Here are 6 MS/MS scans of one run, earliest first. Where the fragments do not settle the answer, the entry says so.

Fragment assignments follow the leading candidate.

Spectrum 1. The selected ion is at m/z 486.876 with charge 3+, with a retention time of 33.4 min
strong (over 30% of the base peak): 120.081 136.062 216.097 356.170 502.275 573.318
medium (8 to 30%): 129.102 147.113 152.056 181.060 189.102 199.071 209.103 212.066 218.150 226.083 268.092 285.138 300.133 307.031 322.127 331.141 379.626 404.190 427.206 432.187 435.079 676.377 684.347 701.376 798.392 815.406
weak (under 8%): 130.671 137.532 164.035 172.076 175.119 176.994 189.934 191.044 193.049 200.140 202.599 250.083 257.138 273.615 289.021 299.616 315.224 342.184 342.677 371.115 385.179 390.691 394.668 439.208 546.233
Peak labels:
147.113  y1 +K
218.150  y2 +A
502.275  y4 +FH
573.318  y5 +A
701.376  y6 +Q
815.406  y7 +N
216.097  b2 +SQ
129.102  y1-18
200.140  y2-18
684.347  y6-17
342.677  y6-17^2
798.392  y7-17
199.071  b2-17
432.187  b4-98
546.233  b5-98
356.170  internal AFH
427.206  internal AFHA
120.081  Imm-F
Call: SQS[Phospho]FNNQAFHAK (confidence 98%)
Modifications: phosphorylation on S3
Share of listed intensity explained: 46%
Cleavages seen: 7 of 11
Observed mass: 1457.606 Da

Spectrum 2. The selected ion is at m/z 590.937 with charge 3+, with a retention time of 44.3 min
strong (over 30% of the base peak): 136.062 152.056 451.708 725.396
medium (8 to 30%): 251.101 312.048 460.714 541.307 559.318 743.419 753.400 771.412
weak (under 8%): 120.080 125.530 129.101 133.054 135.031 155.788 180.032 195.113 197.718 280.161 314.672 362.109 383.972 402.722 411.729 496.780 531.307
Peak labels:
559.318  y5
280.161  y5^2
460.714  y8^2 +PPS[Phospho]
541.307  y5-18
314.672  y6-98^2
725.396  y7-98
411.729  y8-98^2
451.708  y8-18^2
753.400  b7-98
362.109  internal PPS[Phospho]
Call: YPRPAS[Phospho]VPPS[Phospho]PSLSR (confidence 85%); or another sequence or form (confidence 15%)
Modifications: phosphorylation on S6 and phosphorylation on S10
Share of listed intensity explained: 37%
Cleavages seen: 2 of 14
Observed mass: 1769.789 Da

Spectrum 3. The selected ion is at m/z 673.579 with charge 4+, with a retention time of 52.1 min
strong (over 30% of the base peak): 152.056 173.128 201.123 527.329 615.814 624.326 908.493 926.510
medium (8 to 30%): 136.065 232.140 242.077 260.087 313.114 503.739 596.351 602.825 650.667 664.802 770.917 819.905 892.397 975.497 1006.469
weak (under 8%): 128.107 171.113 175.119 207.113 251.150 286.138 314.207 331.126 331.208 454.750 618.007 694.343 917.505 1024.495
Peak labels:
175.119  y1 +R
232.140  y2 +G
331.208  y3 +V
527.329  y5 +PV
1006.469  y9
503.739  y9^2
1024.495  y18^2
201.123  b2 +SL
314.207  b3 +L
596.351  y6-98
892.397  y8-17
908.493  y9-98
454.750  y9-98^2
819.905  y15-98^2
975.497  y18-98^2
173.128  a2
171.113  internal LG
242.077  internal GDS-18
251.150  internal LH
260.087  internal GDS
286.138  internal LGD
331.126  internal GDSA
Call: SLLGDSAPTLHLNKGT[Phospho]PSQS[Phospho]PVVGR (confidence 80%); or SLLGDSAPT[Phospho]LHLNKGTPSQS[Phospho]PVVGR (confidence 5%); or another sequence or form (confidence 15%)
Observed mass: 2690.287 Da

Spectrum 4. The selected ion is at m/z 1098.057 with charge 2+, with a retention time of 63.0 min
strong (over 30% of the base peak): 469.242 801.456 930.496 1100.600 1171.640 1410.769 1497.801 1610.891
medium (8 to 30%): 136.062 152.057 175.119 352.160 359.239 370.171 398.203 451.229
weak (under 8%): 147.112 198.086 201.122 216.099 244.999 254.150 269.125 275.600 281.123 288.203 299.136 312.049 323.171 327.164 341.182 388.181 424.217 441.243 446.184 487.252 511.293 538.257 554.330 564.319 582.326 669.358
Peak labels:
175.119  y1 +R
288.203  y2 +L
359.239  y3 +A
801.456  y8
930.496  y9 +E
1100.600  y11 +GL
1171.640  y12 +A
216.099  b3 +AGS
388.181  b5 +AT
487.252  b6 +V
1410.769  y15-98
1497.801  y16-98
1610.891  y17-98
198.086  b3-18
269.125  b4-18
370.171  b5-18
469.242  b6-18
582.326  b7-18
669.358  b8-18
201.122  internal TV
Call: AGSATVLSGS[Phospho]IAGLEGGSQLALR (confidence 95%); or AGSATVLS[Phospho]GSIAGLEGGSQLALR (confidence 5%)
Modifications: phosphorylation on S10
Share of listed intensity explained: 80%
Cleavages seen: 10 of 22
Observed mass: 2194.099 Da

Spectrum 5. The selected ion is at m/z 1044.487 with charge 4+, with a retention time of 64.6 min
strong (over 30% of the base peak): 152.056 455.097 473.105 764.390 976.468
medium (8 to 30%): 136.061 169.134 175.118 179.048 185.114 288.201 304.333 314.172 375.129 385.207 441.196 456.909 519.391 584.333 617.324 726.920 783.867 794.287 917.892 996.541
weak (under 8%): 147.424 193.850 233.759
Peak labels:
175.118  y1 +R
288.201  y2 +L
617.324  y5 +AEE
764.390  y6 +F
976.468  y8 +PD
783.867  y13^2
917.892  y15^2 +TS[Phospho]
314.172  b3 +LAE
385.207  b4 +A
441.196  internal PVED
Call: LAEAPSPAPTPSPTPVEDLGPQTSTS[Phospho]PGRLS[Phospho]PDFAEELR (confidence 25%); or LAEAPS[Phospho]PAPTPSPTPVEDLGPQTSTSPGRLS[Phospho]PDFAEELR (confidence 10%); or LAEAPSPAPTPS[Phospho]PTPVEDLGPQTSTSPGRLS[Phospho]PDFAEELR (confidence 10%); or another sequence or form (confidence 55%)
Observed mass: 4173.919 Da

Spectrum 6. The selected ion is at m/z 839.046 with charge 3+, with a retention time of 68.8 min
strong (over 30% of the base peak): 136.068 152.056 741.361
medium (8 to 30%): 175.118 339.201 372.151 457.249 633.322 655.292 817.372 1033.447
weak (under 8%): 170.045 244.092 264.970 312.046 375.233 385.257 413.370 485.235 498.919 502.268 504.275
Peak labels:
175.118  y1 +R
375.233  y3 +SI
504.275  y4 +E
633.322  y5 +E
244.092  b2 +NE
372.151  b3 +Q
485.235  b4 +L
817.372  y7-98
1033.447  y9-98
339.201  internal QLP
502.268  internal PLQY
Call: NEQLPLQYLADVDTS[Phospho]DEESIR (confidence 80%); or NEQLPLQYLADVDT[Phospho]SDEESIR (confidence 10%)
Observed mass: 2514.116 Da

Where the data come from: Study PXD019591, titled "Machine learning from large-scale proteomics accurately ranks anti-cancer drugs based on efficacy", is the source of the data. Sample source (organism): Homo sapiens. Proteins were digested with trypsin. The mass spectrometer used for acquisition was Q Exactive Plus.